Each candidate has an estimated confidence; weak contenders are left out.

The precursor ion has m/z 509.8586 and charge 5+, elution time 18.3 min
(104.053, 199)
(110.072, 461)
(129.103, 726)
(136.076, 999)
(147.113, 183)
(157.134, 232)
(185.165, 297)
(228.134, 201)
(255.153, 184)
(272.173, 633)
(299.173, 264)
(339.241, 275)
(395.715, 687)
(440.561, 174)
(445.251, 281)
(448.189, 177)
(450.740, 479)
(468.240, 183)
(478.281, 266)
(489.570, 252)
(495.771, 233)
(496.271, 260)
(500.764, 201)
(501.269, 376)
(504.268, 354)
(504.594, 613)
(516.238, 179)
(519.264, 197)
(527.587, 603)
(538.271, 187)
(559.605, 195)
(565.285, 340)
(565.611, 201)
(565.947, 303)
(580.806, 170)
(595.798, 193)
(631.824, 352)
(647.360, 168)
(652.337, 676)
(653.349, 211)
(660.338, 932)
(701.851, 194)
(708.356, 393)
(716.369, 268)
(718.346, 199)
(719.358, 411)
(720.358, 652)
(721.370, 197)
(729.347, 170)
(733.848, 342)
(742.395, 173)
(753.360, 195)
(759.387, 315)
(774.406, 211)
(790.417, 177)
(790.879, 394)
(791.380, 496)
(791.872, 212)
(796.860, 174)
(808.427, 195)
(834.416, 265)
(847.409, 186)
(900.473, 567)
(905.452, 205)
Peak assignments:
| m/z | ion |
|---|---|
| 104.053 | imm M |
| 110.072 | imm H |
| 136.076 | imm Y |
| 440.561 | y12^3+ |
| 450.740 | y8^2+ |
| 478.281 | y4 |
| 489.570 | y13^3+ |
| 519.264 | y9^2+ |
| 527.587 | y14^3+ |
| 565.285 | y15^3+ |
| 631.824 | y11^2+ |
| 660.338 | y12^2+ |
| 701.851 | y13-CH4SO^2+ |
| 733.848 | y13^2+ |
| 753.360 | b6 |
| 790.879 | y14^2+ |
| 791.380 | y14^2+ iso1 |
| 834.416 | b7-H2O |
| 847.409 | y15^2+ |
| 900.473 | y8 |
Likeliest peptide: MKTQTYVLNM[+15.9949]GPQHPSTHGVFR
Certainty: good, 90%
Theoretical neutral mass: 2544.2366 Da | Mass error: +7.9 ppm | Intensity explained: 38% | Bonds covered: 9 of 21 | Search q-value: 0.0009 | Observed mass: 2544.257 Da | Residues whose order the peaks leave open: M1-Y6, P12-Q13, P15-H18, G19-R22

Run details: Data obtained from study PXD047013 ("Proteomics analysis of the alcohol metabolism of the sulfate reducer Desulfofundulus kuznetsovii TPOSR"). The biological material was derived from Desulfofundulus sp. TPOSR. Sample conditions: strain: TPOSR (DSM 110707); genome: GCF_011393055.1; material: cells; treatment: lactate (20 mM) as electron donor; time: mid-exponential phase. The peptides result from digestion with trypsin. Acquisition details: instrument Orbitrap Exploris 480, fragmentation HCD.